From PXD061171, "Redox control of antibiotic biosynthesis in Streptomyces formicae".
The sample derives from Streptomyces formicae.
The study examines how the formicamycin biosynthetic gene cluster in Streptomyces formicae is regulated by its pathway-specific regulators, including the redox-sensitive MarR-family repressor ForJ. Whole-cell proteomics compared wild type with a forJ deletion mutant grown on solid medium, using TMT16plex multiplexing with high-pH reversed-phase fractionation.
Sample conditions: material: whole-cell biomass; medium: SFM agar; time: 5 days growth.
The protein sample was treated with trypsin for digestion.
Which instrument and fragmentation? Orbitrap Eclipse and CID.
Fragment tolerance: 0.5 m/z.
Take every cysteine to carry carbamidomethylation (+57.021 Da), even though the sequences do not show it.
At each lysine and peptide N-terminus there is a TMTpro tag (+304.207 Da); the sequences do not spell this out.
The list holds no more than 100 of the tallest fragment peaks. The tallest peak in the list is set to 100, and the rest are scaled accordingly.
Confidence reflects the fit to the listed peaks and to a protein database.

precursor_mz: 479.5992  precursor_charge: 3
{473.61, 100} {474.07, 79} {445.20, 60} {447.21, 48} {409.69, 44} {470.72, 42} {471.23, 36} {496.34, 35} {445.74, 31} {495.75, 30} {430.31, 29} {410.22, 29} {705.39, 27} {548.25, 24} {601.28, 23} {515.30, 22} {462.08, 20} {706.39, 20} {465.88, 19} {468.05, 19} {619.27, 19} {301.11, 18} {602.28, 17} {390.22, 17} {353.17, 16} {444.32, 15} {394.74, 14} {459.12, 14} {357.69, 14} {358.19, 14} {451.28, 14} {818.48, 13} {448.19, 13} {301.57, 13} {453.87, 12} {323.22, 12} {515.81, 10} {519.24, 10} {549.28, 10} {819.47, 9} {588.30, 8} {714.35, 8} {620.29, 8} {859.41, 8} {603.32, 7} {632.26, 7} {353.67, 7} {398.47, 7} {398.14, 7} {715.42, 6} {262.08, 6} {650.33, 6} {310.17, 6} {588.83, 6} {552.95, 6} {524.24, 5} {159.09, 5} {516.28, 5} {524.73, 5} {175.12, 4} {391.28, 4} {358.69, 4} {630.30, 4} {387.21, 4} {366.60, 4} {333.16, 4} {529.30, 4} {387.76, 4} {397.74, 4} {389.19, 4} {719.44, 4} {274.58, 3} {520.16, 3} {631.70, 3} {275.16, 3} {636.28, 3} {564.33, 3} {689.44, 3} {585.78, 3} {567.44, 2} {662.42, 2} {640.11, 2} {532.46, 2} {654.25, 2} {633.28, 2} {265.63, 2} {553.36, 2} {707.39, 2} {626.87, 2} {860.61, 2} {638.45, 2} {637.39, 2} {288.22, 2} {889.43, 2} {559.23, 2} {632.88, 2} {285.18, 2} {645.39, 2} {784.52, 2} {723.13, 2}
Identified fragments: y1 +R = 175.12 | y2 +S = 262.08 | y3 +A = 333.16 | y4 +G = 390.22 | y5 +G = 447.21 | y6 +T = 548.25 | y6 2+ = 274.58 | y7 +A = 619.27 | y7 2+ = 310.17 | b2 +DV = 519.24 | b3 +W = 705.39 | b4 +L = 818.48 | b4 2+ = 409.69 | b5 +A = 889.43 | b5 2+ = 445.20 | b6 2+ +T = 495.75 | b7 2+ +G = 524.24 | b9 2+ +GA = 588.30 | y7-H2O = 601.28 | y8-H2O = 714.35 | y8-H2O 2+ = 357.69 | b7-H2O 2+ = 515.30 | parent-H2O 3+ = 473.61 | imm W = 159.09 | y4 iso1 = 391.28 | y5 iso1 = 448.19 | b2 iso1 = 520.16 | y6 iso1 = 549.28 | y7 iso1 = 620.29
Proposed peptide: DVWLATGGASR - very strong
Precursor mass error: +0.9 ppm | Backbone bonds with an ion: 9 of 10 | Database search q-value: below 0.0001 | Protein match: Putative oxidoreductase (Putative secreted protein) (KY5_7082, A0A291QJV4) | Position in protein: 219-229 | Protein's organism: Streptomyces formicae | Stretches of unproven order: D1-V2